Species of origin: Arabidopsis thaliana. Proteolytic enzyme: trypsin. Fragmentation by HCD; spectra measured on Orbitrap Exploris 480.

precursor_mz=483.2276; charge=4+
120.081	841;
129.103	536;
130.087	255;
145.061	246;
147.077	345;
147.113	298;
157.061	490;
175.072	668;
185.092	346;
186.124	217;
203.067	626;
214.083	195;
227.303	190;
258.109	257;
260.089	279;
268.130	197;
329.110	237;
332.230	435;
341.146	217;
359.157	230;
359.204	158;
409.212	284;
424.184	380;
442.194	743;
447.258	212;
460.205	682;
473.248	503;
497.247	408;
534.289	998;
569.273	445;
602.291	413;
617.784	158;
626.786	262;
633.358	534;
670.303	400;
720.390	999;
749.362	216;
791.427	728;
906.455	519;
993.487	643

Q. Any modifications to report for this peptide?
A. No, there is none to report.

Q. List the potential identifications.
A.
- SSTTTISDGSSDASVSDGKK, probability 99%

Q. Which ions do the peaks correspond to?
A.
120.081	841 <unknown>;
129.103	536 <y(1)-H2O+>;
130.087	255 <y(1)-NH3+>;
145.061	246 <int GS>;
147.077	345 <a(2)+>;
147.113	298 <y(1)+>;
157.061	490 <b(2)-H2O+>;
175.072	668 <b(2)+>;
185.092	346 <unknown>;
186.124	217 <int GK>;
203.067	626 <int SD>;
214.083	195 <unknown>;
227.303	190 <unknown>;
258.109	257 <b(3)-H2O+>;
260.089	279 <int SDG>;
268.130	197 <unknown>;
329.110	237 <unknown>;
332.230	435 <y(3)+>;
341.146	217 <unknown>;
359.157	230 <b(4)-H2O+>;
359.204	158 <unknown>;
409.212	284 <unknown>;
424.184	380 <unknown>;
442.194	743 <unknown>;
447.258	212 <y(4)+>;
460.205	682 <b(5)-H2O+>;
473.248	503 <unknown>;
497.247	408 <y(10)++>;
534.289	998 <y(5)+>;
569.273	445 <y(12)++>;
602.291	413 <unknown>;
617.784	158 <y(13)-H2O++>;
626.786	262 <y(13)++>;
633.358	534 <y(6)+>;
670.303	400 <y(14)++>;
720.390	999 <y(7)+>;
749.362	216 <unknown>;
791.427	728 <y(8)+>;
906.455	519 <y(9)+>;
993.487	643 <y(10)+>

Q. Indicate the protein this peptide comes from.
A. tRNA (guanine(37)-N1)-methyltransferase (AT9943_LOCUS13765, A0A7G2ERT9), residues 551 to 570; it is shared, with other genes numbering 2.